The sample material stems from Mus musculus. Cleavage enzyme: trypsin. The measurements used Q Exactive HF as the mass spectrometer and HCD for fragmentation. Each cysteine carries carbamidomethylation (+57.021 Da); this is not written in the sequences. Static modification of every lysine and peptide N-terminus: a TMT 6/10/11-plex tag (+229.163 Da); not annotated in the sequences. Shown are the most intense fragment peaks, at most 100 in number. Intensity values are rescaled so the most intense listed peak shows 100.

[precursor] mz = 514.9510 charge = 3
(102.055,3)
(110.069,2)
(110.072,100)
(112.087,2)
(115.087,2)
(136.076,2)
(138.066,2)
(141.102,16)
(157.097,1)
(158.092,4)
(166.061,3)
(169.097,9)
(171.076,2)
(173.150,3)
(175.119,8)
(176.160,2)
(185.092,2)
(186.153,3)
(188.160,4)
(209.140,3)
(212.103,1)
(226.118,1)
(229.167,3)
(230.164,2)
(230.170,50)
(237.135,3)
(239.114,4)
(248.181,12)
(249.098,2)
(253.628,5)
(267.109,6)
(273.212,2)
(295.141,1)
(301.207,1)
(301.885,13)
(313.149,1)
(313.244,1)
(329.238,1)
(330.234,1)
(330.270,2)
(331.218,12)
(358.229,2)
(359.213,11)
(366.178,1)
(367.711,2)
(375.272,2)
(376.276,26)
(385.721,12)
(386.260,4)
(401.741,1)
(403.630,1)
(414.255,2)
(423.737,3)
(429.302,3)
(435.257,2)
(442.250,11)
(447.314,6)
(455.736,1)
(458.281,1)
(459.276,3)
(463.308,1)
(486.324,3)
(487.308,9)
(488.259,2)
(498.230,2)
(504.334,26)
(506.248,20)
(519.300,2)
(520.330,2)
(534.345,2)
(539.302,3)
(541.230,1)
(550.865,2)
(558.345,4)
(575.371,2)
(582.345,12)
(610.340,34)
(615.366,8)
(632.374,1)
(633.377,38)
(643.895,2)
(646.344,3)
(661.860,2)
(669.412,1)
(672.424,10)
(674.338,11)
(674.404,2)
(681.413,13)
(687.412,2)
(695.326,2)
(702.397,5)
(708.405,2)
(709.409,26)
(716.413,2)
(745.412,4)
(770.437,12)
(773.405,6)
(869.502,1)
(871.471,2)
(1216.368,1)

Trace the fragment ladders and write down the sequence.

From precursor m/z 514.9510 and charge 3+, the neutral mass comes to 1541.831 Da.

Start at 19.018 (water plus a proton) and follow the y series from the C-terminus:
y1 376.276: +357.258 = K(+229.16)
y2 504.334: +128.058 = Q
y3 633.377: +129.043 = E
y4 770.437: +137.060 = H
y5 869.502: +99.065 = V
Remainder from the last y ion to MH+: 673.34 = a stretch that the mass alone does not identify

b ions read from the N-terminal end; the starting point is a proton (1.007):
b1 359.213: +358.206 = E with the terminal +229.16
b2 506.248: +147.035 = M(+15.99)
b4 674.338: +168.090 = a gap (could be A + P, in either order)
b5 773.405: +99.067 = V

The steps fix EM[Oxidation][168.090]VHEQK, where a mass stands for residues that they leave open.

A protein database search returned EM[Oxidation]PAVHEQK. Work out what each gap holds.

PA weighs 168.090, for the gap of 168.090.
Whole peptide: calculated 1541.828 Da, measured 1541.831.

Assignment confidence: firm, 99%
Labelled peaks:
376.276,y1 +K
504.334,y2 +Q
633.377,y3 +E
770.437,y4 +H
385.721,y4(2+)
869.502,y5 +V
435.257,y5(2+)
519.300,y7(2+) +PA
359.213,b1 +E
506.248,b2 +M[Oxidation]
674.338,b4 +PA
773.405,b5 +V
455.736,b6(2+) +H
486.324,y2-H2O
487.308,y2-NH3
615.366,y3-H2O
442.250,b2-CH4SO
539.302,b3-CH4SO
610.340,b4-CH4SO
709.409,b5-CH4SO
331.218,a1
646.344,a4
745.412,a5
141.102,int(PA-CO)
169.097,int(PA)
209.140,int(VH-CO)
237.135,int(VH)
239.114,int(HE-CO)
249.098,int(HE-H2O)
267.109,int(HE)
366.178,int(VHE)
102.055,E immonium
110.072,H immonium
230.170,cleaved tag